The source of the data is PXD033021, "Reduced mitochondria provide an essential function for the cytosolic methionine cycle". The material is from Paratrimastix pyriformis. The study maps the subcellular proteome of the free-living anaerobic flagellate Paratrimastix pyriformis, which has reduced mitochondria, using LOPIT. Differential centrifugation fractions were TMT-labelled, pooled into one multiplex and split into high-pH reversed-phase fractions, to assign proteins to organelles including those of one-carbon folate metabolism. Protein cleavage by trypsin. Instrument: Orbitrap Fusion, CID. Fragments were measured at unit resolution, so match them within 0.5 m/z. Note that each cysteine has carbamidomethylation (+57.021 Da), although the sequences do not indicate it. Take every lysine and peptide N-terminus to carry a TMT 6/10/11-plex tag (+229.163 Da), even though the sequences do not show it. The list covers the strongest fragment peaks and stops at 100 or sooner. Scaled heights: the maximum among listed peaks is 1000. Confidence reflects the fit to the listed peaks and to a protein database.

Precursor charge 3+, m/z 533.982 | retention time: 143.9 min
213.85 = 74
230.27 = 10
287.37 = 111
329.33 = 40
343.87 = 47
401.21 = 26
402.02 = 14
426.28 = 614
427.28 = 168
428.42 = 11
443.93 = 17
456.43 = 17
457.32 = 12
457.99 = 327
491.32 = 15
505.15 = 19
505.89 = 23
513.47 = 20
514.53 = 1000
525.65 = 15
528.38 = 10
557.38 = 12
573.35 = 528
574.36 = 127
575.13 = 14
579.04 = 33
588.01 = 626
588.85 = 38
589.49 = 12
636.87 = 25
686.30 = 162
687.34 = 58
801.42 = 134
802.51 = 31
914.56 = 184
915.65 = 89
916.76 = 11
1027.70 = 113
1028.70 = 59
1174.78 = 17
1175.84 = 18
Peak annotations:
b7 2+ 514.53
b8 2+ 588.01
y4 426.28
y5 573.35
y8 2+ or b6 2+ 457.99
y8 or b6 914.56
y4 isotope 427.28
y6 or b4 686.30
b5 801.42
y5 isotope 574.36
b7 1027.70
y5 2+ 287.37
y4 2+ 213.85
b7 isotope 1028.70
y3 329.33
b8-H2O 2+ 579.04
b5 isotope 802.51
b5 2+ 401.21
b9 2+ 636.87
y9-H2O 2+ 513.47
b8 1174.78
b3 557.38
Plausible peptides:
1. LLTEDLLFPGPR, almost certain, 99%
PTMs: only the fixed ones
Calculated mass: 1598.9235 Da
Share of listed intensity explained: 91%
Bonds covered: 5 of 11
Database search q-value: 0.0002
Protein's organism: Paratrimastix pyriformis
Measured neutral mass: 1598.924 Da